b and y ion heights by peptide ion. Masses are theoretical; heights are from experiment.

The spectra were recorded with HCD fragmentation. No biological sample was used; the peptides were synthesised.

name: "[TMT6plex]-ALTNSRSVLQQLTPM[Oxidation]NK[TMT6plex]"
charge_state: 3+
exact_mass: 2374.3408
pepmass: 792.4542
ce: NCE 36
x: [301.207, 367.707, 376.276, 414.291, 436.761, 490.319, 586.353, 629.382, 650.383, 714.412, 734.407, 770.954, 821.478, 835.455, 1171.700, 1299.758, 1641.948]
I: [0.333, 0.250, 0.333, 0.167, 0.083, 0.333, 0.167, 0.083, 0.333, 1.000, 0.500, 0.750, 1.000, 0.167, 0.083, 0.083, 0.167]
ann: ["b1", "y4^2", "y1", "b2", "b6^2", "y2", "b9^2", "b4", "b10^2", "b11^2", "y4", "b12^2", "b13^2", "y5", "b9", "b10", "b13"]

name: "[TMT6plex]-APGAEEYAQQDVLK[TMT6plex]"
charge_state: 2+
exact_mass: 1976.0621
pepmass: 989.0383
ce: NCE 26
x: [301.207, 376.276, 455.282, 489.360, 526.319, 588.428, 655.361, 703.455, 784.404, 831.514, 838.938, 947.467, 959.572, 1018.504, 1030.609, 1146.563, 1193.673, 1274.621, 1322.715, 1389.648, 1451.758, 1488.717, 1676.869]
I: [1.000, 0.650, 0.040, 0.210, 0.090, 0.410, 0.120, 0.130, 0.120, 0.100, 0.960, 0.100, 0.130, 0.100, 0.130, 0.090, 0.140, 0.040, 0.060, 0.240, 0.050, 0.060, 0.410]
ann: ["b1", "y1", "b3", "y2", "b4", "y3", "b5", "y4", "b6", "y5", "y13^2", "b7", "y6", "b8", "y7", "b9", "y8", "b10", "y9", "b11", "y10", "b12", "y13"]

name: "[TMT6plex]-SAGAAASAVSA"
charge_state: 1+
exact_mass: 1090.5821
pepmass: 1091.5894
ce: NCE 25
x: [388.239, 445.261, 516.298, 587.335, 658.372, 745.404, 816.441, 915.510, 1002.542]
I: [0.050, 0.030, 0.160, 0.220, 0.360, 0.290, 0.530, 1.000, 0.340]
ann: ["b2", "b3", "b4", "b5", "b6", "b7", "b8", "b9", "b10"]

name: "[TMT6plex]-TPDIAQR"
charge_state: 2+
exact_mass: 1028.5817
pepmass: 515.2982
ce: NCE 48
x: [175.119, 303.178, 331.218, 374.215, 487.299, 543.298, 602.326, 656.382, 699.378, 727.419]
I: [0.710, 0.080, 0.480, 0.110, 0.660, 1.000, 0.040, 0.140, 0.130, 0.050]
ann: ["y1", "y2", "b1", "y3", "y4", "b3", "y5", "b4", "y6", "b5"]

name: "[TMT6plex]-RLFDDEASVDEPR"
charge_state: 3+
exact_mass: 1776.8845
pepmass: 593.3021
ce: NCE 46
x: [175.119, 193.639, 250.181, 272.172, 323.716, 381.229, 386.271, 401.214, 438.742, 499.355, 503.264, 516.241, 538.782, 582.298, 615.310, 646.424, 689.346, 702.342, 761.451, 773.379, 876.478, 902.421, 1005.520, 1017.448, 1076.557, 1163.589]
I: [0.520, 0.110, 0.030, 1.000, 0.030, 0.270, 0.050, 0.130, 0.510, 0.010, 0.150, 0.060, 0.060, 0.040, 0.030, 0.030, 0.020, 0.060, 0.070, 0.030, 0.130, 0.030, 0.040, 0.010, 0.020, 0.010]
ann: ["y1", "b1^2", "b2^2", "y2", "b3^2", "b4^2", "b1", "y3", "b5^2", "b2", "b6^2", "y4", "b7^2", "b8^2", "y5", "b3", "b10^2", "y6", "b4", "y7", "b5", "y8", "b6", "y9", "b7", "b8"]

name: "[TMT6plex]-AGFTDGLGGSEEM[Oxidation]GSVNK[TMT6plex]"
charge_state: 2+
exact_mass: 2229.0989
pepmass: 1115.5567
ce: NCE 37
x: [301.207, 358.229, 376.276, 490.319, 505.297, 589.387, 606.345, 676.419, 721.372, 733.441, 778.393, 891.477, 948.499, 1005.520, 1092.552, 1221.595, 1350.637]
I: [0.260, 0.220, 0.320, 0.390, 0.220, 0.120, 0.130, 0.100, 1.000, 0.270, 0.210, 0.240, 0.080, 0.070, 0.080, 0.110, 0.080]
ann: ["b1", "b2", "y1", "y2", "b3", "y3", "b4", "y4", "b5", "y5", "b6", "b7", "b8", "b9", "b10", "b11", "b12"]

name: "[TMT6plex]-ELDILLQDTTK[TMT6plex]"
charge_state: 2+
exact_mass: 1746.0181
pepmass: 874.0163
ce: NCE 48
x: [359.213, 376.276, 472.297, 477.323, 578.371, 587.324, 693.398, 700.408, 813.492, 821.457]
I: [0.530, 0.160, 0.130, 0.060, 0.070, 1.000, 0.020, 0.140, 0.060, 0.010]
ann: ["b1", "y1", "b2", "y2", "y3", "b3", "y4", "b4", "b5", "y5"]

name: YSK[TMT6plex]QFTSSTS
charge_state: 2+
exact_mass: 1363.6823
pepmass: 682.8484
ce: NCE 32
x: [106.050, 207.098, 251.103, 294.130, 442.247, 482.209, 492.771, 536.287, 579.803, 608.361, 736.419, 883.488, 984.535, 1071.567, 1114.594, 1158.599]
I: [0.030, 0.530, 0.120, 0.090, 0.090, 0.080, 0.200, 0.080, 0.110, 0.700, 1.000, 0.990, 0.860, 0.470, 0.130, 0.250]
ann: ["y1", "y2", "b2", "y3", "b5^2", "y5", "b6^2", "b7^2", "b8^2", "b3", "b4", "b5", "b6", "b7", "y8", "b8"]

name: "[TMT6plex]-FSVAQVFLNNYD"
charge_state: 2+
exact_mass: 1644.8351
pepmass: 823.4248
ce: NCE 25
x: [297.108, 377.239, 411.151, 464.271, 525.194, 563.339, 634.376, 638.278, 762.435, 785.346, 861.503, 1008.572, 1121.656, 1235.699, 1349.741]
I: [0.180, 0.040, 0.090, 0.030, 0.130, 0.150, 0.160, 0.090, 0.500, 0.080, 1.000, 0.620, 0.390, 0.170, 0.080]
ann: ["y2", "b1", "y3", "b2", "y4", "b3", "b4", "y5", "b5", "y6", "b6", "b7", "b8", "b9", "b10"]

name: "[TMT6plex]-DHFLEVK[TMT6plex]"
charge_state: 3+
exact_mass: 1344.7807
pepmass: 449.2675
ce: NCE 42
x: [241.632, 315.166, 345.197, 376.276, 475.344, 482.256, 604.387, 629.324, 717.471]
I: [0.250, 0.080, 0.760, 0.460, 0.260, 1.000, 0.160, 0.090, 0.040]
ann: ["b2^2", "b3^2", "b1", "y1", "y2", "b2", "y3", "b3", "y4"]

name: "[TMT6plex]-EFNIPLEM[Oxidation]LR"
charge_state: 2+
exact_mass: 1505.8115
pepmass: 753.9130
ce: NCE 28
x: [175.119, 288.203, 359.213, 435.238, 506.281, 620.324, 733.408, 774.418, 887.502, 943.545, 1001.545, 1072.588, 1148.613]
I: [0.222, 0.037, 0.444, 0.185, 0.148, 0.296, 1.000, 0.444, 0.074, 0.111, 0.074, 0.148, 0.148]
ann: ["y1", "y2", "b1", "y3", "b2", "b3", "b4", "y6", "y7", "b6", "y8", "b7", "y9"]

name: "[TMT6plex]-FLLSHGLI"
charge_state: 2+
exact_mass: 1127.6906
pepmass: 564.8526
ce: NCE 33
x: [132.102, 245.186, 414.252, 439.266, 442.763, 490.323, 499.305, 526.298, 603.407, 690.439, 827.498, 884.519]
I: [0.010, 0.010, 0.250, 0.040, 1.000, 0.040, 0.250, 0.010, 0.070, 0.230, 0.030, 0.020]
ann: ["y1", "y2", "b5^2", "y4", "b6^2", "b2", "b7^2", "y5", "b3", "b4", "b5", "b6"]